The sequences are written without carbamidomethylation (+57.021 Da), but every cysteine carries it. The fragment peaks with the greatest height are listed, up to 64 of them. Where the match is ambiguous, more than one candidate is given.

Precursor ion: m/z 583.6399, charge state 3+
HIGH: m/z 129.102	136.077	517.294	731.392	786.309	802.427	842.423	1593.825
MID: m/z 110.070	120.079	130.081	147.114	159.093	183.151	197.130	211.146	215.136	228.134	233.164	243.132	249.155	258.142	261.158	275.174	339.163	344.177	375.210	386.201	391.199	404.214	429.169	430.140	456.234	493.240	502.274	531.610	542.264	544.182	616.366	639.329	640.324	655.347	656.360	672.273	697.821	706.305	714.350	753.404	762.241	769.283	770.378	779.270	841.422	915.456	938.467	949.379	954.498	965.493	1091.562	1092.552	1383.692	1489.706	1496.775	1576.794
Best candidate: GVPLYQHIADLSGNHK
ID confidence: highly likely, 90%
Next best: -
Precursor mass error: -1.5 ppm
Intensity explained: 22%
Cleavages seen: 8 of 15
Precursor neutral mass: 1747.898 Da
Residues the ladder does not order: G1-V2, P3-Q6, S12-H15
Peaks accounted for: immonium Y = 136.077 | a2 = 129.102 | y5 = 542.264 | b12-NH3^2+ = 639.329 | y8 = 841.422 | immonium H = 110.070 | y7 = 770.378 | y6 = 655.347 | int. LSG = 258.142 | y1 = 147.114 | y10 = 1091.562 | y9 = 954.498 | y14^3+ = 531.610

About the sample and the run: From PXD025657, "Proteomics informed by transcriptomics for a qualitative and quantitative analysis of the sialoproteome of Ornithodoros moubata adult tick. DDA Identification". The origin of the sample is Ornithodoros moubata. Sample conditions: material: saliva; time: adult. Enzyme used for proteolysis: trypsin. For these measurements the instrument was TripleTOF 6600.